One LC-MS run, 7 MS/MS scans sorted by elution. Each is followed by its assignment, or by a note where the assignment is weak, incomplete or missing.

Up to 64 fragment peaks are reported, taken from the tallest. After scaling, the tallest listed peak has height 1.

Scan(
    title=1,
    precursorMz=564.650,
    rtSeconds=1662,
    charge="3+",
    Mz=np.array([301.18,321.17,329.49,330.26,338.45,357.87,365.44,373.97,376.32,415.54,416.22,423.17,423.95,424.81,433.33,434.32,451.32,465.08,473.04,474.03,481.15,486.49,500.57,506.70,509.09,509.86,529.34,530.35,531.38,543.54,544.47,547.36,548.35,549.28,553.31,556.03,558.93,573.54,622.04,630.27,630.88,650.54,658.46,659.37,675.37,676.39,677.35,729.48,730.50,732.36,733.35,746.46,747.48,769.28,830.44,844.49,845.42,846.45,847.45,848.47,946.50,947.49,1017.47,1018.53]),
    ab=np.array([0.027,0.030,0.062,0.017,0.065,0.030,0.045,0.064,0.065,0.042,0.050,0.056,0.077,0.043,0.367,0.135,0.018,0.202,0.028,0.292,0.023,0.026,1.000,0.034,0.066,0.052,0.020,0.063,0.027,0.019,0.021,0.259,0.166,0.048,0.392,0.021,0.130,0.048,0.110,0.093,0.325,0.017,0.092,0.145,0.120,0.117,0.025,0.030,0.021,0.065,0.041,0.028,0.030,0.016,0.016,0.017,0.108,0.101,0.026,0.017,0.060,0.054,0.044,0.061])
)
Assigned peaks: 376.32 = y1, 433.33 = y2, 547.36 = y3, 675.37 = y4, 746.46 = y5, 301.18 = b1, 416.22 = b2, 732.36 = b6, 845.42 = b7, 946.50 = b8, 474.03 = b8^2+, 1017.47 = b9, 529.34 = y3-H2O, 530.35 = y3-NH3, 658.46 = y4-NH3, 500.57 = b9-H2O^2+, 558.93 = p-H2O^3+, 434.32 = y2 M+1, 531.38 = y3-NH3 M+1, 733.35 = b6 M+1
Best candidate: [+229.1629]-AN[+0.9840]GTSALTAQNGK[+229.1629]
Certainty: 99%
Mods: a TMT 6/10/11-plex tag on the N-terminus, deamidation on N2 and a TMT 6/10/11-plex tag on K13; Source protein: Nucleolar and coiled-body phosphoprotein 1 (NOLC1, Q14978); Order not shown by the fragments: G3-A6

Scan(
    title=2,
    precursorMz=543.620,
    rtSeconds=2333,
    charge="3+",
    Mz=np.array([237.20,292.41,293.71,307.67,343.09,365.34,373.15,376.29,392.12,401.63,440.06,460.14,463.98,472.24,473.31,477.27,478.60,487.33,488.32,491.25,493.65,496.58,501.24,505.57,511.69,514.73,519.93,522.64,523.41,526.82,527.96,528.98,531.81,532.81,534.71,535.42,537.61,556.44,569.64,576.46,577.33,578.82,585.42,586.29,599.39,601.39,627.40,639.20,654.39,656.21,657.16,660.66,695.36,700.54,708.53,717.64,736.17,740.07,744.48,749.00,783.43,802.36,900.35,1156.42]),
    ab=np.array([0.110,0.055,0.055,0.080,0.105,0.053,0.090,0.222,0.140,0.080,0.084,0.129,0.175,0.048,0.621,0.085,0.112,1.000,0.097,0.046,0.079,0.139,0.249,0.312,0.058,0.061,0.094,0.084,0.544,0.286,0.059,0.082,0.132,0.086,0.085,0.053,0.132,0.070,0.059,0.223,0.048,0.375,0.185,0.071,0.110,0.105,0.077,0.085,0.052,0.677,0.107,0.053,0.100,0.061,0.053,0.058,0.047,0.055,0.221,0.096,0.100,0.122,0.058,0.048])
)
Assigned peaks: 376.29 = y1, 473.31 = y2, 237.20 = y2^2+, 601.39 = y3, 365.34 = y4^2+, 487.33 = y6^2+, 585.42 = y8^2+, 460.14 = b4, 656.21 = b6, 900.35 = b8, 514.73 = b9^2+, 1156.42 = b10, 578.82 = b10^2+, 627.40 = b11^2+, 639.20 = b6-NH3, 505.57 = b9-H2O^2+, 537.61 = p-H2O^3+, 657.16 = b6 M+1
Best candidate: C[+57.0215]NGQPVPFQQPK[+229.1629]
Certainty: 99%
Mods: carbamidomethylation on C1 and a TMT 6/10/11-plex tag on K12; Source protein: Lymphoid-specific helicase (HELLS, Q9NRZ9); Order not shown by the fragments: C1-Q4, P5-V6, P7-F8

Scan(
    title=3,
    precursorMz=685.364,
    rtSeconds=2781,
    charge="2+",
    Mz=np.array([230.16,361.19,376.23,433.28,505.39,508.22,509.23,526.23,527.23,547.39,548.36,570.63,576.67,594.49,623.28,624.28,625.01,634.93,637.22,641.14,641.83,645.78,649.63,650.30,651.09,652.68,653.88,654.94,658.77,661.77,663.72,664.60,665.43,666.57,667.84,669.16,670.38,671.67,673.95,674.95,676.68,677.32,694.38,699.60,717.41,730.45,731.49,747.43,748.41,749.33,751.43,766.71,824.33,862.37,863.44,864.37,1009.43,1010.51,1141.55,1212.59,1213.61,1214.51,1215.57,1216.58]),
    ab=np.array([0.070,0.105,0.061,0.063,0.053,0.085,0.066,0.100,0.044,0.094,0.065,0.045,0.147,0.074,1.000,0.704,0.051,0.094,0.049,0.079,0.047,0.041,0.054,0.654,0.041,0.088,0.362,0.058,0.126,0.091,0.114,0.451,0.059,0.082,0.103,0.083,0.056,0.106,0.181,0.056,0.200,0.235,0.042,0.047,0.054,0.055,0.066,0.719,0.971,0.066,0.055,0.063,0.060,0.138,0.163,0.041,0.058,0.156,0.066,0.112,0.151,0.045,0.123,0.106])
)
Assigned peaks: 376.23 = y1, 433.28 = y2, 547.39 = y3, 747.43 = y5, 862.37 = y6, 1009.43 = y7, 505.39 = y7^2+, 361.19 = b1, 508.22 = b2, 623.28 = b3, 694.38 = b4, 730.45 = y5-NH3, 677.32 = b4-NH3, 676.68 = p-H2O^2+
Best candidate: [+229.1629]-MFN[+0.9840]AENGK[+229.1629]
Certainty: 98%
Mods: a TMT 6/10/11-plex tag on the N-terminus, deamidation on N3 and a TMT 6/10/11-plex tag on K8; Source protein: Transaldolase (TALDO1, P37837); Order not shown by the fragments: none

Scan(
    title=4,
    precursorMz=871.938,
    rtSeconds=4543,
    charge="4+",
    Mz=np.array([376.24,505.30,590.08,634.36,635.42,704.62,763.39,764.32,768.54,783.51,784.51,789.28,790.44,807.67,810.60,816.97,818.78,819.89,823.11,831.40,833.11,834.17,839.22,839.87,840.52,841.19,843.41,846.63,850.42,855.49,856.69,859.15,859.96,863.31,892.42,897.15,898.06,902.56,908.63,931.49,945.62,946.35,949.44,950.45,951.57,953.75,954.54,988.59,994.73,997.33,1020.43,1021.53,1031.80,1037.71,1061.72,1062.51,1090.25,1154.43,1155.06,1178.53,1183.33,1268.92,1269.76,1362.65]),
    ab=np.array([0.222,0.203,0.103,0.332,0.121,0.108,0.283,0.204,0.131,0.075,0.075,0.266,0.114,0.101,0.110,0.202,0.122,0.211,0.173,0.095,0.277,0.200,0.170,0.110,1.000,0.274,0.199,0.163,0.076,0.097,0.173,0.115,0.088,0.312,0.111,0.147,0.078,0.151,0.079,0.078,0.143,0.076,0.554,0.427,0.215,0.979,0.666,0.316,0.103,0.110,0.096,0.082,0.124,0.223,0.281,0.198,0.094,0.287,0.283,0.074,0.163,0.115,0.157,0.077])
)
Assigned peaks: 376.24 = y1, 505.30 = y2, 634.36 = y3, 763.39 = y4, 892.42 = y5, 949.44 = y6, 1020.43 = y7, 1178.53 = y9, 704.62 = b8^2+, 768.54 = b9^2+, 833.11 = b10^2+, 897.15 = b12^2+, 953.75 = b13^2+, 997.33 = b14^2+, 1061.72 = b15^2+, 1090.25 = b16^2+, 1268.92 = b20^2+, 931.49 = y6-H2O, 855.49 = b6-H3PO4, 635.42 = y3 M+1, 950.45 = y6 M+1
Best candidate: [+229.1629]-LTVENS[+79.9663]PK[+229.1629]QEAGISEGQGTAGEEEEK[+229.1629]
Certainty: 85%
Could also be: [+229.1629]-LT[+79.9663]VENSPK[+229.1629]QEAGISEGQGTAGEEEEK[+229.1629] - 10%
Mods: a TMT 6/10/11-plex tag on the N-terminus, phosphorylation on S6, a TMT 6/10/11-plex tag on K8 and a TMT 6/10/11-plex tag on K26; Source protein: Density-regulated protein (DENR, O43583); Order not shown by the fragments: L1-K8, A11-G12, G18-T19

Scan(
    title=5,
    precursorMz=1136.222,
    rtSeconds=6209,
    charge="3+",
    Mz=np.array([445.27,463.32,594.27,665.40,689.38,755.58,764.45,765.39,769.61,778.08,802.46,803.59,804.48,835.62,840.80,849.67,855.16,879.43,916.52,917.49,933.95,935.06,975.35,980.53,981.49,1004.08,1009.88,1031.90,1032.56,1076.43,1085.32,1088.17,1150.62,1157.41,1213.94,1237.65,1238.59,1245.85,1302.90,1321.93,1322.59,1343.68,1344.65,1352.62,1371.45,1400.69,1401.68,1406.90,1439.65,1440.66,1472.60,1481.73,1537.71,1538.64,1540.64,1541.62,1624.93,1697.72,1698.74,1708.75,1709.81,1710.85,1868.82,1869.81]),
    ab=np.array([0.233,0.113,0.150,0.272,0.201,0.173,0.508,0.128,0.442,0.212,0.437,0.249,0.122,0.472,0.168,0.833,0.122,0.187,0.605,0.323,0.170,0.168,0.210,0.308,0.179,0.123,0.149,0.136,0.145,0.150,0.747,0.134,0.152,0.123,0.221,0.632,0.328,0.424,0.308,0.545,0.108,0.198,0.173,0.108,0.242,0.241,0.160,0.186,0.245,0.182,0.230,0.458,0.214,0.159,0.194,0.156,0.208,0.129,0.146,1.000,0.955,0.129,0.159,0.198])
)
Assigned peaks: 463.32 = y2, 594.27 = y3, 665.40 = y4, 764.45 = y5, 879.43 = y6, 980.53 = y7, 1150.62 = y9, 1237.65 = y10, 1352.62 = y11, 1439.65 = y12, 1540.64 = y13, 1708.75 = y15, 855.16 = y15^2+, 1868.82 = y16, 1031.90 = y18^2+, 1245.85 = y22^2+, 1302.90 = y23^2+, 1481.73 = y26^2+, 445.27 = b2, 689.38 = b4, 802.46 = b5, 1698.74 = b13, 933.95 = b15^2+, 1085.32 = b18^2+, 1157.41 = b20^2+, 1213.94 = b21^2+, 1321.93 = b23^2+, 1371.45 = b24^2+, 1472.60 = b26^2+ or y26-H2O^2+, 765.39 = y5 M+1, 803.59 = b5 M+1, 981.49 = y7 M+1, 1238.59 = y10 M+1, 1440.66 = y12 M+1, 1541.62 = y13 M+1, 1709.81 = y15 M+1, 1869.81 = y16 M+1
Best candidate: [+229.1629]-SQPFIN[+0.9840]PDSQGHC[+57.0215]PATSDSGITDVAMSK[+229.1629]
Certainty: 35%
Could also be: [+229.1629]-SQPFINPDSQ[+0.9840]GHC[+57.0215]PATSDSGITDVAMSK[+229.1629] - 25%; [+229.1629]-SQPFINPDSQGHC[+57.0215]PATSDSGITDVAMSK[+229.1629] selected as M+1 - 25%
Source protein: E3 ubiquitin-protein ligase SHPRH (SHPRH, Q149N8)

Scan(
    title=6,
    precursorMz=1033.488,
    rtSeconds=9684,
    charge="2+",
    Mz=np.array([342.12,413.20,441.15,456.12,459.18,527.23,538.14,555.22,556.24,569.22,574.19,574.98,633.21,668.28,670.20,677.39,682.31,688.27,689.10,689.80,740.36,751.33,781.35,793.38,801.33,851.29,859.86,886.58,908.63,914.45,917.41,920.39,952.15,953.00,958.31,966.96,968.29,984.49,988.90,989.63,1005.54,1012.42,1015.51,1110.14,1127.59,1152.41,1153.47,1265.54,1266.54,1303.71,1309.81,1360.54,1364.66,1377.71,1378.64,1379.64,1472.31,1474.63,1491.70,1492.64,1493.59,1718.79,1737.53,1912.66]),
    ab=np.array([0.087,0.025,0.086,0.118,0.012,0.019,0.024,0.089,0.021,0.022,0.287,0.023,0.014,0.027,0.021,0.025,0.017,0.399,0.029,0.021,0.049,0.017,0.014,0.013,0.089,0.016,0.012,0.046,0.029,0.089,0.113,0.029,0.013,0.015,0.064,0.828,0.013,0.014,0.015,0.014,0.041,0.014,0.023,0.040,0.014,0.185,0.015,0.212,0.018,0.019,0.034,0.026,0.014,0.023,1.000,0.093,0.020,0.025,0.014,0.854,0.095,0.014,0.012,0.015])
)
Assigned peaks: 574.19 = y5, 688.27 = y6, 801.33 = y7, 914.45 = y8, 793.38 = b5, 1152.41 = b8, 1265.54 = b9, 1378.64 = b10, 1492.64 = b11, 1718.79 = b13, 670.20 = y6-H2O, 413.20 = b2-NH3, 1005.54 = b7-H2O, 1360.54 = b10-H2O, 1474.63 = b11-H2O, 689.10 = y6 M+1, 1153.47 = b8 M+1, 1266.54 = b9 M+1, 1379.64 = b10 M+1, 1493.59 = b11 M+1
Best candidate: [+229.1629]-VTFSEDDEIINPEDVD
Certainty: 99%
Mods: a TMT 6/10/11-plex tag on the N-terminus; Source protein: Nuclear inhibitor of protein phosphatase 1 (PPP1R8, Q12972); Order not shown by the fragments: V1-E5, D6-E8, P12-E13, D14-D16

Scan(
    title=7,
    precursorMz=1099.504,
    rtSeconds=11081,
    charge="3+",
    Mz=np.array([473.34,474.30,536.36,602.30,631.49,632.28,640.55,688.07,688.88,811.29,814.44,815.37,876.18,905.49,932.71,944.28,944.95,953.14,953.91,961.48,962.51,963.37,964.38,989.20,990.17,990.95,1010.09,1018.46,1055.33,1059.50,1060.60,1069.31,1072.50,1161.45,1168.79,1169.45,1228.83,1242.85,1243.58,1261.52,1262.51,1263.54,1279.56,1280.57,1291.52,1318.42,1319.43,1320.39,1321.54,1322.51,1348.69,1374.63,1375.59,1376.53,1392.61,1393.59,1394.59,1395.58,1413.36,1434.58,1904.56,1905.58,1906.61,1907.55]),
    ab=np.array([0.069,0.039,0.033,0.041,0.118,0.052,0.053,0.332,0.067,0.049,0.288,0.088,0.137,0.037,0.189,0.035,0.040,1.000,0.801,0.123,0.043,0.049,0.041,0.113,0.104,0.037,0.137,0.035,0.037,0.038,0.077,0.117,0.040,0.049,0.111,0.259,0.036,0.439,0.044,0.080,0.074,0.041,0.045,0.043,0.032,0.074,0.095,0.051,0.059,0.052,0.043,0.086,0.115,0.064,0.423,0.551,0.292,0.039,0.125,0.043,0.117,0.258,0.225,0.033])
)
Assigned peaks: 536.36 = y2, 811.29 = y4, 1318.42 = y8, 1904.56 = y13, 953.14 = y13^2+, 963.37 = b6, 1279.56 = b10, 1392.61 = b11, 876.18 = b14^2+, 1243.58 = b20^2+, 1072.50 = y6-NH3, 1261.52 = b10-H2O, 1374.63 = b11-H2O, 1262.51 = b10-H2O M+1, 1280.57 = b10 M+1
Best candidate: [+229.1629]-PFTC[+57.0215]LDGSATIPFDQVNDDYC[+57.0215]DC[+57.0215]K[+229.1629]
Certainty: 90%
Mods: a TMT 6/10/11-plex tag on the N-terminus, carbamidomethylation on C4, carbamidomethylation on C21, carbamidomethylation on C23 and a TMT 6/10/11-plex tag on K24; Source protein: Glucosidase 2 subunit beta (PRKCSH, P14314); Order not shown by the fragments: P1-D6, G7-T10, P12-D14, Q15-V16, N17-Y20, C21-D22, C23-K24

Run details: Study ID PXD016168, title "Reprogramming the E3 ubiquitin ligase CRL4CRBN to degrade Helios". The sample was sourced from Homo sapiens. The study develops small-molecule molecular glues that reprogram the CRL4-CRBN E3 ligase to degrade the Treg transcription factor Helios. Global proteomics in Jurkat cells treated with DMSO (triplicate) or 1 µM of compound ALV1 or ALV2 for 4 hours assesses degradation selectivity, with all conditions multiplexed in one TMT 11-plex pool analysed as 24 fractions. The sample: run type: fraction series; strain: Jurkat; material: cells; health: T-cell acute lymphoblastic leukemia cell line; time: 4 hours; tmt channels: vehicle (DMSO) x3, ALV1 1 µM, ALV2 1 µM; fraction: 4. Protein digestion was performed with trypsin. Mass spectrometer Orbitrap Fusion Lumos, fragmentation CID. Expect fragment mass errors of up to 0.5 m/z.